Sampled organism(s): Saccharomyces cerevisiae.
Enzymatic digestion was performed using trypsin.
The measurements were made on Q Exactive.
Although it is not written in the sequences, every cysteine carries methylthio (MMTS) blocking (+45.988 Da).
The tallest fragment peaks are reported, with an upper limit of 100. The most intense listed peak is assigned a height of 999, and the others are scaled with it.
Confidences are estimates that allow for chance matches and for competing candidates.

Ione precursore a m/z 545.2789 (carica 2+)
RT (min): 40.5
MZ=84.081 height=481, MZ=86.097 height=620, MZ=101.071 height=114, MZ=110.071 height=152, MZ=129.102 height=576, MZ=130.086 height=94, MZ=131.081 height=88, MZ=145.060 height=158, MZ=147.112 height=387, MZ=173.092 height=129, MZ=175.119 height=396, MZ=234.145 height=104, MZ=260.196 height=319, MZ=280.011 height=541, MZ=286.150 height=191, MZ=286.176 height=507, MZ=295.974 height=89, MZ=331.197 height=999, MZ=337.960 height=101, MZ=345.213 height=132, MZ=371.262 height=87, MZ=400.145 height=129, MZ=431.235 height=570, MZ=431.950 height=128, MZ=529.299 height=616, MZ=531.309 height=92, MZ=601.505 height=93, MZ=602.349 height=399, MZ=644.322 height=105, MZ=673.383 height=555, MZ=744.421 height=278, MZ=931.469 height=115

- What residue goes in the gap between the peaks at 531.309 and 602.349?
  For a gap of 71.040, the match is alanine (A), with residue mass 71.037.

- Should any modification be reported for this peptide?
  Negative.

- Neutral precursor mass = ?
  (m/z − 1.00728) × 2 = 1088.543 Da.

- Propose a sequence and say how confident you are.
    SGSNAAASLPSK, probability 99%

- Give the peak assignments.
  m/z 84.081: Imm-K-17
m/z 86.097: Imm-L/I
m/z 129.102: y1-18
m/z 130.086: y1-17
m/z 145.060: b2
m/z 147.112: y1
m/z 234.145: y2
m/z 331.197: y3
m/z 400.145: b5-17
m/z 531.309: y5
m/z 602.349: y6
m/z 673.383: y7
m/z 744.421: y8

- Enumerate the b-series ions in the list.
  b2.

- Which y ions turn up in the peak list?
  y1, y2, y3, y5, y6, y7 and y8.

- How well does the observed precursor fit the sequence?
  We calculate m/z 545.2804, so the error is -2.7 ppm.

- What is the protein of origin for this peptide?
  DNA-directed RNA polymerase III subunit RPC3 (RPC82, P32349), residues 392 to 403.